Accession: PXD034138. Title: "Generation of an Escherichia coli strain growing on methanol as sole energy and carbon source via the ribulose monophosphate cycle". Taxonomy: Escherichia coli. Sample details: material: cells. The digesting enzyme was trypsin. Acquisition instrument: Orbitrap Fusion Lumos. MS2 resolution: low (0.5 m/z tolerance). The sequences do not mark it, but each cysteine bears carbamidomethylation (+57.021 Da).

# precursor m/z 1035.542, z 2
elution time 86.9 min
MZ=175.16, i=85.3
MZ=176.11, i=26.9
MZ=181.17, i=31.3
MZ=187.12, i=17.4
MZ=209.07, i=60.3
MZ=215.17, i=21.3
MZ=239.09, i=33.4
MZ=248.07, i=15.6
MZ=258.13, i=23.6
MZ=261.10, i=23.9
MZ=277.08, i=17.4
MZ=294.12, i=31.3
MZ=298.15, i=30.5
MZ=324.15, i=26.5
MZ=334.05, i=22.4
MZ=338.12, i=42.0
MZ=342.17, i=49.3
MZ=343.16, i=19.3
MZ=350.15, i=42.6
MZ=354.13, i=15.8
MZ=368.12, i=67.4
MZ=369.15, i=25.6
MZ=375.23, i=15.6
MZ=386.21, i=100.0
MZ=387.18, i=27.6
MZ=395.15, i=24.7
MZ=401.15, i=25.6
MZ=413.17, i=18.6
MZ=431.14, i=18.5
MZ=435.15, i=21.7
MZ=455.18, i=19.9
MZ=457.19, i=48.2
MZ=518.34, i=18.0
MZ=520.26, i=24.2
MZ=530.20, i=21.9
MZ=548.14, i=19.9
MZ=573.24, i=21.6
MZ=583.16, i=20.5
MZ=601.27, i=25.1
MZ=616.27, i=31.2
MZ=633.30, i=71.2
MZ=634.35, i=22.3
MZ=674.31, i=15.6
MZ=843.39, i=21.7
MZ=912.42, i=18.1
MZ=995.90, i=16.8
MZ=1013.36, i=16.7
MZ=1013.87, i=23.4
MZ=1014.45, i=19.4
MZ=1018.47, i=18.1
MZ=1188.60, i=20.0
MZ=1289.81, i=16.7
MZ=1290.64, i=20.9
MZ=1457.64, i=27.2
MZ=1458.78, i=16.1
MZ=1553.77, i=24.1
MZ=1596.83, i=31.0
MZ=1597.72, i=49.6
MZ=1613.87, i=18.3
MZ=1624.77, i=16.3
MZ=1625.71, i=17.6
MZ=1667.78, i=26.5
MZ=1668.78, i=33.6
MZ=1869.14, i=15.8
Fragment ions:
175.16  y1
368.12  b3-H2O
386.21  b3
387.18  b3 isotope
435.15  y3
457.19  b4
518.34  y4-H2O
573.24  a6
583.16  b6-H2O
601.27  b6
633.30  y5
634.35  y5 isotope
1188.60  y10-NH3
1289.81  y11-NH3
1596.83  y14-NH3
1613.87  y14
1667.78  y15-NH3
1668.78  y15-NH3 isotope
Plausible peptides:
1. FTHAGSYTTTITRPTLFR, probability 0.90
Elemental formula: C94H144N26O27
Matched intensity: 37%
Bond coverage: 6 of 17
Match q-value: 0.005
Residues whose order the peaks leave open: F1-H3, G5-S6, Y7-R13, P14-T15, L16-F17